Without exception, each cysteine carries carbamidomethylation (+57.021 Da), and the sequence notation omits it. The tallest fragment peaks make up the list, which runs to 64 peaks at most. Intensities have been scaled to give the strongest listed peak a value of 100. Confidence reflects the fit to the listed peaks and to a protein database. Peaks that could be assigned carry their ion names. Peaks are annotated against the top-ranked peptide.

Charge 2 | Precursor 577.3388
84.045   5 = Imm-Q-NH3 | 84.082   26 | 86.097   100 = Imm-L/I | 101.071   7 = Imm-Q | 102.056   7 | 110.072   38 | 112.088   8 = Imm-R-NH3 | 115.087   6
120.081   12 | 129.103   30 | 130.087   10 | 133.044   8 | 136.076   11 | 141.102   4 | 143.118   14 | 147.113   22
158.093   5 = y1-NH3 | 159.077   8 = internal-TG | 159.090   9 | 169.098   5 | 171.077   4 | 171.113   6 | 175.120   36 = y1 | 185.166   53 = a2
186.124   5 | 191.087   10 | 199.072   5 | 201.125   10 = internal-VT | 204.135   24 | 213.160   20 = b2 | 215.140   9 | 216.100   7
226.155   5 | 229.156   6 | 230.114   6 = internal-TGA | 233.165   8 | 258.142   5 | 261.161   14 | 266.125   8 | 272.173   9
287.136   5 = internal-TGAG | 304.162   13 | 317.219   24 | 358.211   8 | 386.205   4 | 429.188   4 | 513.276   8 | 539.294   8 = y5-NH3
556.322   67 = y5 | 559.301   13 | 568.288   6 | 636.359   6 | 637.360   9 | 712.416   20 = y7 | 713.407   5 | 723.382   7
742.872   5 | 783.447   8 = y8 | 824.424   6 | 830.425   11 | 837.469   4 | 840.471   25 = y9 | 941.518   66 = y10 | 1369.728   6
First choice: IVTGAGVPVGQR
Est. probability: 99%
Modified residues: none; Molecular formula: C50H88N16O15; Precursor mass error: +1.3 ppm; Intensity explained: 49%; Protein match: Betaine aldehyde dehydrogenase (gbsA2, A0ABY3Z0N0); Measured neutral mass: 1152.663 Da; Stretches of unproven order: I1-V2, G6-V7, P8-Q11

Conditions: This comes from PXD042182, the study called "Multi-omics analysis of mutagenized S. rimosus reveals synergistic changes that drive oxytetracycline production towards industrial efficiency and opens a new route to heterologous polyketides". Biological source: Streptomyces rimosus subsp. rimosus. The protease here was trypsin. Note that the instrument was Q Exactive HF. Note that fragments of known charge are reported as if singly charged.